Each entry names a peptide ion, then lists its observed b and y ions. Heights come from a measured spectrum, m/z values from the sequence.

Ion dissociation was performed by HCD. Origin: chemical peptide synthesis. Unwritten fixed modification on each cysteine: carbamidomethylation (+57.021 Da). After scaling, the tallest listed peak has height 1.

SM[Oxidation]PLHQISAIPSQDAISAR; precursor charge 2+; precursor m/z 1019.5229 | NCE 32
175.119,0.040 (y1)
235.075,0.190 (b2)
333.188,0.050 (y3)
445.212,0.050 (b4)
517.309,0.250 (y5)
582.270,0.160 (b5)
710.329,0.200 (b6)
797.421,0.250 (y15++)
823.413,0.130 (b7)
847.427,0.030 (y8)
902.489,0.260 (y17++)
944.480,1.000 (y9)
981.482,0.040 (b9)
1057.564,0.230 (y10)
1094.566,0.100 (b10)
1128.601,0.170 (y11)
1215.633,0.650 (y12)
1328.717,0.490 (y13)
1456.775,0.390 (y14)
1593.834,0.200 (y15)

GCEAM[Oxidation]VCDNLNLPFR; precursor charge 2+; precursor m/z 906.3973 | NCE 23
175.119,0.070 (y1)
218.059,0.060 (b2)
322.187,0.020 (y2)
347.102,0.060 (b3)
418.139,0.090 (b4)
419.240,1.000 (y3)
532.324,0.180 (y4)
565.174,0.130 (b5)
646.367,0.150 (y5)
664.243,0.180 (b6)
697.831,0.040 (y11++)
733.350,0.060 (y12++)
759.451,0.060 (y6)
797.871,0.050 (y13++)
824.274,0.050 (b7)
873.494,0.080 (y7)
939.300,0.040 (b8)
988.521,0.110 (y8)
1053.343,0.030 (b9)
1148.552,0.380 (y9)
1166.427,0.050 (b10)
1247.620,0.180 (y10)
1280.470,0.050 (b11)
1393.554,0.230 (b12)
1465.693,0.040 (y12)

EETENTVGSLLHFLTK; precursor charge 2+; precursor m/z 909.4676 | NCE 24
147.113,0.074 (y1)
248.160,0.204 (y2)
259.092,0.074 (b2)
360.140,0.056 (b3)
361.245,0.148 (y3)
489.183,0.074 (b4)
508.313,0.204 (y4)
603.226,0.056 (b5)
608.358,0.019 (y11++)
645.372,0.241 (y5)
665.380,0.093 (y12++)
704.273,0.130 (b6)
729.901,0.130 (y13++)
758.456,0.167 (y6)
780.425,0.444 (y14++)
803.342,0.074 (b7)
836.415,0.019 (b15++)
844.946,0.074 (y15++)
871.540,0.093 (y7)
958.572,0.148 (y8)
1015.594,1.000 (y9)
1114.662,0.426 (y10)
1173.563,0.037 (b11)
1215.710,0.241 (y11)
1310.622,0.093 (b12)
1329.753,0.259 (y12)
1457.691,0.093 (b13)
1458.795,0.056 (y13)
1559.843,0.056 (y14)
1570.775,0.111 (b14)
1671.822,0.037 (b15)

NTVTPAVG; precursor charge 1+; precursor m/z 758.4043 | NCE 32
175.108,0.140 (y2)
216.098,0.390 (b2)
246.145,0.070 (y3)
315.166,0.300 (b3)
343.198,1.000 (y4)
416.214,0.380 (b4)
444.245,0.230 (y5)
513.267,0.020 (b5)
584.304,0.040 (b6)
683.372,0.030 (b7)

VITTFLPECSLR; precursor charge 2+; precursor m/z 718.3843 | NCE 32
175.119,0.040 (y1)
213.160,0.200 (b2)
288.203,0.010 (y2)
314.207,0.040 (b3)
375.235,0.010 (y3)
381.184,0.060 (y6++)
437.726,0.020 (y7++)
535.266,0.050 (y4)
562.324,0.040 (b5)
664.308,0.020 (y5)
761.361,1.000 (y6)
874.445,0.380 (y7)
1021.514,0.270 (y8)
1122.561,0.180 (y9)
1223.609,0.400 (y10)

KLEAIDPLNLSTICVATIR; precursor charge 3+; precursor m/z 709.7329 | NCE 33
175.119,0.710 (y1)
242.186,0.050 (b2)
288.203,0.250 (y2)
360.197,0.060 (y6++)
371.229,0.080 (b3)
384.219,0.140 (b7++)
389.251,0.140 (y3)
416.739,0.070 (y7++)
442.266,0.060 (b4)
460.288,0.320 (y4)
554.324,0.170 (b10++)
555.350,0.230 (b5)
559.356,0.280 (y5)
597.840,0.060 (b11++)
624.342,0.060 (y11++)
670.377,0.580 (b6)
719.387,1.000 (y6)
767.430,0.130 (b7)
832.471,0.360 (y7)
880.514,0.290 (b8)
933.519,0.330 (y8)
994.557,0.380 (b9)
1020.551,0.370 (y9)
1247.678,0.070 (y11)

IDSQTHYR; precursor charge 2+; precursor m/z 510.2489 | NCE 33
175.119,0.420 (y1)
229.118,0.290 (b2)
338.182,0.230 (y2)
352.677,0.050 (y5++)
396.193,0.340 (y6++)
453.707,0.340 (y7++)
475.241,0.230 (y3)
576.289,0.490 (y4)
704.347,0.160 (y5)
791.379,0.810 (y6)
906.406,1.000 (y7)

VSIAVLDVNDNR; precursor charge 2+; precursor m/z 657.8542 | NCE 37
175.119,0.150 (y1)
187.108,0.280 (b2)
289.162,0.880 (y2)
300.192,0.200 (b3)
371.229,0.360 (b4)
404.189,0.060 (y3)
470.297,0.030 (b5)
518.232,0.150 (y4)
617.300,0.820 (y5)
732.327,0.660 (y6)
845.411,1.000 (y7)
944.480,0.610 (y8)
1015.517,0.630 (y9)
1128.601,0.080 (y10)
1215.633,0.060 (y11)

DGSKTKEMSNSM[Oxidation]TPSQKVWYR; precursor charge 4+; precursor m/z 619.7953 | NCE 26
524.262,1.000 (y3)
532.288,0.500 (y8++)
623.330,1.000 (y4)
651.640,0.500 (b18+++)
699.845,1.000 (y11++)
756.867,0.500 (y12++)
800.383,1.000 (y13++)